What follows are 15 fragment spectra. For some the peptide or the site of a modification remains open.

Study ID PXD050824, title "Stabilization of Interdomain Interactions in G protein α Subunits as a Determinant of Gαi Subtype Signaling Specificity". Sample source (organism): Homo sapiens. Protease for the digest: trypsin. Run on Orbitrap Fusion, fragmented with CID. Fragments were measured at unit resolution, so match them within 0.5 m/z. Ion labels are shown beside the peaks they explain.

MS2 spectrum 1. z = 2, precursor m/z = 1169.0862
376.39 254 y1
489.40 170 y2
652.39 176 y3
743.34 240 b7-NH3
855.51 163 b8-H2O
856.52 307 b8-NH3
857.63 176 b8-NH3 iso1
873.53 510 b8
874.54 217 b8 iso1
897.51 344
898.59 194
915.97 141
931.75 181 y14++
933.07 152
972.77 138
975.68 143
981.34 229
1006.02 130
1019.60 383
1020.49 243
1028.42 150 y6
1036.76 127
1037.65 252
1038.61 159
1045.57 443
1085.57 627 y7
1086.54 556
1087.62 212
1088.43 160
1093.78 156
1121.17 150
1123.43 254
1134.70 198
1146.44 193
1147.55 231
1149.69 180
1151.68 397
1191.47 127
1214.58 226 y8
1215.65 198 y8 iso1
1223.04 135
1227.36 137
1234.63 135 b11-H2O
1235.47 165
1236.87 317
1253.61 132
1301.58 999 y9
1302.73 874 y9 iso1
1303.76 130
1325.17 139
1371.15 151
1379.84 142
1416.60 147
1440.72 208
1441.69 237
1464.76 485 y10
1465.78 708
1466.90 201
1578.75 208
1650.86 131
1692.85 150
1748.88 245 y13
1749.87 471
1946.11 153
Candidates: {"TFQVLGNLYSEGDC(+57.02)TYLK(+229.16)": "almost certain"}
Theoretical neutral mass: 2336.1561 Da; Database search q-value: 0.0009

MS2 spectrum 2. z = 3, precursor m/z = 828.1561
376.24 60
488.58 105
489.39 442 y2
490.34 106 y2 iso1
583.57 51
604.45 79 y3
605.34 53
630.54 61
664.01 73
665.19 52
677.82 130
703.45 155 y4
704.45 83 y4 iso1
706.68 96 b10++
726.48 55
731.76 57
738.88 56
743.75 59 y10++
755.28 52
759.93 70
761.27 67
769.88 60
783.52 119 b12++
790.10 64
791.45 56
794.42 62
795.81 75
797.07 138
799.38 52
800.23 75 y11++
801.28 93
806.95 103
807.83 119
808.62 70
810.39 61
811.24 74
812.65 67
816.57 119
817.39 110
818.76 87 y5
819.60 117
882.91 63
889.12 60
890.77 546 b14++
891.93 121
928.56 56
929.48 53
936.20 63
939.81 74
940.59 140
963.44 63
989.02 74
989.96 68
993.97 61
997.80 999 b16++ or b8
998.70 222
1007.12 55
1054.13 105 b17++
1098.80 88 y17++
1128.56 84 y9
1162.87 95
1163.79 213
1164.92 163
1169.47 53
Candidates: {"(+229.16)-GPQVSGELK(+229.16)GPGVDVN(+0.98)LK(+229.16)": "almost certain"}
Theoretical neutral mass: 2481.4411 Da; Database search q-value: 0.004

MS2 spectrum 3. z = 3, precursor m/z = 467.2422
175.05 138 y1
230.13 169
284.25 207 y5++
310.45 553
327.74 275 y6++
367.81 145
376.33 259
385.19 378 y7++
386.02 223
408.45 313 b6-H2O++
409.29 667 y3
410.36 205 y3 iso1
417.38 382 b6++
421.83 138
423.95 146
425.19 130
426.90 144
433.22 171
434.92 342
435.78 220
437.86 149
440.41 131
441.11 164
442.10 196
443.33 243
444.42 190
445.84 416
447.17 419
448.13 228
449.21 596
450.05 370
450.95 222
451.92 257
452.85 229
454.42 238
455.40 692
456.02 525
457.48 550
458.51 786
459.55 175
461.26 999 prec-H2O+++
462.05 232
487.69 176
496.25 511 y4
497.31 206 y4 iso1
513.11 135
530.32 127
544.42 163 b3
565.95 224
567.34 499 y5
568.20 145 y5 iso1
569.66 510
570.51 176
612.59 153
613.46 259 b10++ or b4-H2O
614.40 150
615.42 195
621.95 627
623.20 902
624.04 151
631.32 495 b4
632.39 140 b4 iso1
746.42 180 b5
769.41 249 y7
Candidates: {"(+229.16)-LNSSN(+0.98)SASPHR": "more likely than not", "(+229.16)-LN(+0.98)SSNSASPHR": "less likely"}

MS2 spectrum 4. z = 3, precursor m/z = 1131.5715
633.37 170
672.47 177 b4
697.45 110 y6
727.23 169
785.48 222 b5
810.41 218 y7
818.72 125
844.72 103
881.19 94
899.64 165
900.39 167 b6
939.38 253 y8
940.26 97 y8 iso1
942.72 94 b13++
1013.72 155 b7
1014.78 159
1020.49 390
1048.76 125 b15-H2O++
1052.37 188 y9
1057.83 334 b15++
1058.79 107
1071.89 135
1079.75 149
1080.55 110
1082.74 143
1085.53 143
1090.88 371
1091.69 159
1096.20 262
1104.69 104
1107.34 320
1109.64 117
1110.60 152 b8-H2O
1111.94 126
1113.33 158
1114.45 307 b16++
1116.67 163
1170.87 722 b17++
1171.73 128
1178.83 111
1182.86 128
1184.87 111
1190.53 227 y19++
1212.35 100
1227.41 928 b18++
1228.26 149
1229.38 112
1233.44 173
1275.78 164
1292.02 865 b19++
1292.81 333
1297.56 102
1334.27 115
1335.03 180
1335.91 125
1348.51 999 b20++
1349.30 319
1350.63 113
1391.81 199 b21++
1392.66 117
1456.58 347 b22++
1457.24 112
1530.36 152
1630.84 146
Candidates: {"(+229.16)-LEAEIDLDPGK(+229.16)DEDDLLLELSEM(+15.99)IDS via the M+1 peak": "almost certain"}
Theoretical neutral mass: 3390.6893 Da; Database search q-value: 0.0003

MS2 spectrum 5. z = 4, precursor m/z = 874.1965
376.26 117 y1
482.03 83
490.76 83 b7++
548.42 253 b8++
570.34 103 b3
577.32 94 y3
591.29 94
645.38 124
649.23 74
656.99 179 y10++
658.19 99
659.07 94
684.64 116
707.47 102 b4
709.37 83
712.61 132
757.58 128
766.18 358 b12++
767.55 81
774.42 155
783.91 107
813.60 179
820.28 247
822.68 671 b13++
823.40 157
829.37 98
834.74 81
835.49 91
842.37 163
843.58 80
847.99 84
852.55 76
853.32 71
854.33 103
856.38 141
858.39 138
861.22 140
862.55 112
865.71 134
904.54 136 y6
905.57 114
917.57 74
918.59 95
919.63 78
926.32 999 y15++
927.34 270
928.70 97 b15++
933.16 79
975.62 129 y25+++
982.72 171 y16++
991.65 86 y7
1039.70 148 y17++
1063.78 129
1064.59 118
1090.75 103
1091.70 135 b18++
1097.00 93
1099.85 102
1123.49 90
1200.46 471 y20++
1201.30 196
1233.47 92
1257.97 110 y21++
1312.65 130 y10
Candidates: {"(+229.16)-NLLHADSN(+0.98)GYTNLPDVVQPSHSPTENSK(+229.16)": "highly likely", "(+229.16)-NLLHADSNGYTN(+0.98)LPDVVQPSHSPTENSK(+229.16)": "less likely"}
Theoretical neutral mass: 3492.7527 Da

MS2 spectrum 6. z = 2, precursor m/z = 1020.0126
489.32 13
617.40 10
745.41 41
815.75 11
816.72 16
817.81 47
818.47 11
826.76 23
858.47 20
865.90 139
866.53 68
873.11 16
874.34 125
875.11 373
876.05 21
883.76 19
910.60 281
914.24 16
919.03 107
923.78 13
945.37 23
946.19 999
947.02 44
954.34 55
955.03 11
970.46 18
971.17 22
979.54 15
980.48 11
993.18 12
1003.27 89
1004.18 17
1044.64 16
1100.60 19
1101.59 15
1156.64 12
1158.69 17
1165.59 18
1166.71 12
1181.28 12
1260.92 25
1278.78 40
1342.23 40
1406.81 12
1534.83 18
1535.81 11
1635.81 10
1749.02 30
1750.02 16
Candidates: unknown

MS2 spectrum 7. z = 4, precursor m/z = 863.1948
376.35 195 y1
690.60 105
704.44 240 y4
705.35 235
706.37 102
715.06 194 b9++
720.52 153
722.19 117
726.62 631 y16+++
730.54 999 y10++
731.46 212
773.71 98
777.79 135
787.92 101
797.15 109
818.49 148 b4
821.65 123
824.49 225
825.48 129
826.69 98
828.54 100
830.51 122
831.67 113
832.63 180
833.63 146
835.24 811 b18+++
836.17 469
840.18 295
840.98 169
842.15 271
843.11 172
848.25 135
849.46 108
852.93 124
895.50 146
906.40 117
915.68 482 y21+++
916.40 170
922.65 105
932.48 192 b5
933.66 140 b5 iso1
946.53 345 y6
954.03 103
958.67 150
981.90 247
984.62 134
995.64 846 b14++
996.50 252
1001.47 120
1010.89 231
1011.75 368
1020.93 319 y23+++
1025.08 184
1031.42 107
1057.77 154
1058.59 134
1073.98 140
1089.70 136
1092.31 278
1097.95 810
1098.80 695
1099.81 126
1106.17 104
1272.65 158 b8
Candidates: {"(+229.16)-C(+57.02)WELNPQDRPSFTELREDLENTLK(+229.16) via the M+1 peak": "almost certain"}
Theoretical neutral mass: 3447.7498 Da; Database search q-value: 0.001

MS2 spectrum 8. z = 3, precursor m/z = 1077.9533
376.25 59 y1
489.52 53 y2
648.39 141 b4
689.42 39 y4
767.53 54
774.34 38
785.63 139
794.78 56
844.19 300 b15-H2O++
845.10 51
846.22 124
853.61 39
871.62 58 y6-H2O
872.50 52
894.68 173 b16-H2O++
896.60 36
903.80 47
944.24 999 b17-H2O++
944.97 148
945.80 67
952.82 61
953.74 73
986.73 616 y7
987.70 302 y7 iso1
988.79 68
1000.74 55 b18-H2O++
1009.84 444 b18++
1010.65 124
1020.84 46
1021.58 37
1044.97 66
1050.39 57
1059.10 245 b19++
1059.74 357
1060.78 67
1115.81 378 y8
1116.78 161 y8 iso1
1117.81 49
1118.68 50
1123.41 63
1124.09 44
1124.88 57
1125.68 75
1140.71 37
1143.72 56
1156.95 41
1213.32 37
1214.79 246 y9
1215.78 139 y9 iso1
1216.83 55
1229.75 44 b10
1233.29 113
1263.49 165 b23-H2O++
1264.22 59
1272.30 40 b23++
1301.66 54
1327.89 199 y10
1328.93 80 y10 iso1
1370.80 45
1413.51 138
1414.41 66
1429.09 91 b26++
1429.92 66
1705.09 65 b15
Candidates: {"(+229.16)-AVTFPLGN(+0.98)AQSSTTVTVLVEPTVSLIK(+229.16)": "about even", "(+229.16)-AVTFPLGNAQ(+0.98)SSTTVTVLVEPTVSLIK(+229.16)": "less likely"}

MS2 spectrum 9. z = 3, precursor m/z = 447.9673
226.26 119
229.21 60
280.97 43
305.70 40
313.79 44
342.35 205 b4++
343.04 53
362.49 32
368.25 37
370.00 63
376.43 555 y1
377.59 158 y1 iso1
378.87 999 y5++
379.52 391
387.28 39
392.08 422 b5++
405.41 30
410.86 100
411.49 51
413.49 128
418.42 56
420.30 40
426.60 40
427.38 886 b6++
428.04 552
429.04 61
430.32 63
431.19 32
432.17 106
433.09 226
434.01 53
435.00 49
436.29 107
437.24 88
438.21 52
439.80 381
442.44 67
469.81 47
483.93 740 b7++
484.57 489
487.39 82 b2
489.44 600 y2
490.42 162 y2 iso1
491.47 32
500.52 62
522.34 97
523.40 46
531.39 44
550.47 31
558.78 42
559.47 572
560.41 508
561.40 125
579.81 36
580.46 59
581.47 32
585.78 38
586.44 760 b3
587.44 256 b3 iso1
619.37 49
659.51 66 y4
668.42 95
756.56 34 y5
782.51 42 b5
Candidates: {"K(+229.16)EVPVAIK(+229.16)": "highly likely", "(+229.16)-KEVPVAIK(+229.16)": "less likely"}
Theoretical neutral mass: 1340.8797 Da; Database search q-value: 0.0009

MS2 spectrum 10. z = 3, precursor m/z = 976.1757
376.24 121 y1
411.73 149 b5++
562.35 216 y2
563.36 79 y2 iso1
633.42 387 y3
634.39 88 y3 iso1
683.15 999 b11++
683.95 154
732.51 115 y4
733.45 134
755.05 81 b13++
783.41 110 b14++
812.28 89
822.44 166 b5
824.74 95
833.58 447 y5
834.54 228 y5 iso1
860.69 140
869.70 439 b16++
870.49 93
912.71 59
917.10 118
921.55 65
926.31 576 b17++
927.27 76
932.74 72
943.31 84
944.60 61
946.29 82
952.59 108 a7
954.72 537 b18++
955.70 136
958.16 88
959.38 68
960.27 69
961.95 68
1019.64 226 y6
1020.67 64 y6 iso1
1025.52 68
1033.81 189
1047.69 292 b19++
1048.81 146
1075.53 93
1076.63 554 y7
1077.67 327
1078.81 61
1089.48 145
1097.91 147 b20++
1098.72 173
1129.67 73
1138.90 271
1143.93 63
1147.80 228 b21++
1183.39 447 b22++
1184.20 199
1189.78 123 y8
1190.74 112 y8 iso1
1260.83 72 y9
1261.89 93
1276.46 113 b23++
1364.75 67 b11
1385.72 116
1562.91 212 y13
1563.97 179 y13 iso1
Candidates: {"(+229.16)-TGRYDSAPATDGSGTALGWTVAWK(+229.16)": "almost certain"}
Theoretical neutral mass: 2925.5027 Da; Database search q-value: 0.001; Cleavage: one end was not made by the enzyme

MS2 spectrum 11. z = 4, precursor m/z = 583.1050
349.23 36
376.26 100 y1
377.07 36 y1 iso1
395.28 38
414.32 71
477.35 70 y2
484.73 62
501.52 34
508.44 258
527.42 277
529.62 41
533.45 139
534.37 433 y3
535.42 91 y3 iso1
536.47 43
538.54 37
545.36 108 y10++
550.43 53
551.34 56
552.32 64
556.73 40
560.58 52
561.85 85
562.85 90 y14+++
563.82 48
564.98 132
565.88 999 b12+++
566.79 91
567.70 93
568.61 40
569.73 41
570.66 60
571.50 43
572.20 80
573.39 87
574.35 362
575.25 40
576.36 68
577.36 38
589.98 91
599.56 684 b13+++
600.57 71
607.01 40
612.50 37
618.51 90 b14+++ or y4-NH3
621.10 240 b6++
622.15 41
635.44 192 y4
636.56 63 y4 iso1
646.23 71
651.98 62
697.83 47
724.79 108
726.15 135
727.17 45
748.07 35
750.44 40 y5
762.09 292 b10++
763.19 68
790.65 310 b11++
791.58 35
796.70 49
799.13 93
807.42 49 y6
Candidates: {"(+229.16)-K(+229.16)GK(+229.16)PAAPGGAGN(+0.98)TGTK(+229.16)": "highly likely"}
Theoretical neutral mass: 2328.3937 Da; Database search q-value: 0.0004

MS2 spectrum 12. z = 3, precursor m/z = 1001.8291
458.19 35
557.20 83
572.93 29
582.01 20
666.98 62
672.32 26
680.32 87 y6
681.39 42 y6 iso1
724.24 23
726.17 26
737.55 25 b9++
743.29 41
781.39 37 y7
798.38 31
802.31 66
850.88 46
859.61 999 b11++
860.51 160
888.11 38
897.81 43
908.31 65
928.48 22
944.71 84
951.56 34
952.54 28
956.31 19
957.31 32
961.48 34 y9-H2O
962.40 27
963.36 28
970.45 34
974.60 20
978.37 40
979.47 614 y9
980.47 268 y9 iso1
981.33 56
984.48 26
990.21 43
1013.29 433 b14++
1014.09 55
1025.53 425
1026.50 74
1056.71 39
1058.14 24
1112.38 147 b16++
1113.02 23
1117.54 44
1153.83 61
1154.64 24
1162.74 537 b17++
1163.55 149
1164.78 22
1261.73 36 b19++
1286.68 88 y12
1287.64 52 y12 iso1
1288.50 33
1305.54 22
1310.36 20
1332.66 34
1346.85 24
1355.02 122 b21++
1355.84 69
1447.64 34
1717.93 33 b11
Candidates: {"(+229.16)-GPDETK(+229.16)EEEEDPPLPTTPTSVNY": "almost certain"}
Theoretical neutral mass: 3002.4650 Da; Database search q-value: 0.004; Cleavage: one end was not made by the enzyme

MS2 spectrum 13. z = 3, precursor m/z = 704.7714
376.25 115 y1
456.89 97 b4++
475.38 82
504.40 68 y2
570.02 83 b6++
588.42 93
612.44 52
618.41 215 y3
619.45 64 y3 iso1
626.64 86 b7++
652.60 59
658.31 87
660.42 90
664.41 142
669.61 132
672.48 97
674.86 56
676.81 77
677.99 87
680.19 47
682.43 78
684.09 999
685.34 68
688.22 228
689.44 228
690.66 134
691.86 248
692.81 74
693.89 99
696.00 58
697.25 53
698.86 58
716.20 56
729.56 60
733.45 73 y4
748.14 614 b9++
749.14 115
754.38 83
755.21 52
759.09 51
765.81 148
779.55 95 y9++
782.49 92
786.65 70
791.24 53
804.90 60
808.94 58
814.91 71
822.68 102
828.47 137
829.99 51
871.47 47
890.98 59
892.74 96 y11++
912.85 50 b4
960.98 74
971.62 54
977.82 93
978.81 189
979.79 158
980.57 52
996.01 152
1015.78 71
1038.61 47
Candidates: {"(+229.16)-VLIK(+229.16)PEIQN(+0.98)NQK(+229.16)": "highly likely"}
Theoretical neutral mass: 2111.2923 Da; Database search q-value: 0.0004

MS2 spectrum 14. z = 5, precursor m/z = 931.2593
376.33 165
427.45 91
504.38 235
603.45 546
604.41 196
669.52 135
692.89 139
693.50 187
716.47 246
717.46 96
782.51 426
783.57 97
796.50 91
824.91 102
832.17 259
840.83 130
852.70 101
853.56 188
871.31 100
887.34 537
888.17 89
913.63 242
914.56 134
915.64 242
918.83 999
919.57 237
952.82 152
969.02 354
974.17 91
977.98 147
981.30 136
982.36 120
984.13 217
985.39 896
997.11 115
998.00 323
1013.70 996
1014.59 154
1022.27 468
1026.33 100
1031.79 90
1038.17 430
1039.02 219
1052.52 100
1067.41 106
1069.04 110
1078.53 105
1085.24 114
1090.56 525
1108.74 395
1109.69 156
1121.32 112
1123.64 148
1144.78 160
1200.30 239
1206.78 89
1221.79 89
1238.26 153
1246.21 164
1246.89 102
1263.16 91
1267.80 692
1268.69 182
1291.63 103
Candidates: none found

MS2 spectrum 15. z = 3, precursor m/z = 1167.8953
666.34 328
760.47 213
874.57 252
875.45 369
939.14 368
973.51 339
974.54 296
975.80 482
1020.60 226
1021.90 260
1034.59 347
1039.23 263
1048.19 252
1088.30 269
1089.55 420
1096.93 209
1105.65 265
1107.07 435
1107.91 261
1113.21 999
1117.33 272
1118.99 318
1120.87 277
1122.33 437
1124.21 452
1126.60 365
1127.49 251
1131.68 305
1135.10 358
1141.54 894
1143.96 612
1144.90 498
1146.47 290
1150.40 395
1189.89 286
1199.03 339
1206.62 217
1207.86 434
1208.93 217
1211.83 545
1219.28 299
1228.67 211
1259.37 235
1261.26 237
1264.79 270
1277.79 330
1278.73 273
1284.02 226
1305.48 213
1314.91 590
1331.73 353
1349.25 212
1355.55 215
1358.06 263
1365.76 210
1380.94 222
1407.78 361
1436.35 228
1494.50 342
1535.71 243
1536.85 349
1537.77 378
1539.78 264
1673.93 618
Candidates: no reliable match